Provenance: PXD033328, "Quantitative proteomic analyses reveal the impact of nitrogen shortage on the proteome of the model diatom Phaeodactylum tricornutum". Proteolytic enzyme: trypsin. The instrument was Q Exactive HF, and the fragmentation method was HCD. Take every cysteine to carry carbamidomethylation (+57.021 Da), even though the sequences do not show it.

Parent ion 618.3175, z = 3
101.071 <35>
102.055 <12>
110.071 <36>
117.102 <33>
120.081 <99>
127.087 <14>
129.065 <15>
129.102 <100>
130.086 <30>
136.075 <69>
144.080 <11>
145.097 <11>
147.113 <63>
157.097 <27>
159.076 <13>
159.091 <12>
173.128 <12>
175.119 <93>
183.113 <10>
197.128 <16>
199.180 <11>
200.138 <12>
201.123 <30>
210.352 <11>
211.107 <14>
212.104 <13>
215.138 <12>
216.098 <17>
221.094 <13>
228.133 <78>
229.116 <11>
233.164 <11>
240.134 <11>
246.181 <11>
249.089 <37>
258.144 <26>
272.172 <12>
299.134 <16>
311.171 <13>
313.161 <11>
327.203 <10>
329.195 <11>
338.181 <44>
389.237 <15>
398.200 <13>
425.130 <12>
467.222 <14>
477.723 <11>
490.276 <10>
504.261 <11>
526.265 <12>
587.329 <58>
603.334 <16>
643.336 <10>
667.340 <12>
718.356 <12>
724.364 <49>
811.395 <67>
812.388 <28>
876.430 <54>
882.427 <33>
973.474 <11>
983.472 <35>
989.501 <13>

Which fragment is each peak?
y1 +R: 175.119
y2 +Y: 338.181
y3 +E: 467.222
y5 +TV: 667.340
y6 +G: 724.364
y7 +S: 811.395
y8 +A: 882.427
y9 +T: 983.472
b2 +VQ: 228.133
b6: 643.336
b2-NH3: 211.107
b5-H2O: 526.265
a2: 200.138
internal ASG: 216.098
internal GTV-H2O: 240.134
internal GTV: 258.144
internal VVQ: 327.203
immonium Q: 101.071
immonium E: 102.055
immonium Y: 136.075

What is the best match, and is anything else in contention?
* VQNTTVVQTASGTVEYR (prob. 99%)

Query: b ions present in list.
b2 and b6.

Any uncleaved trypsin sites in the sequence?
Missed sites: 0.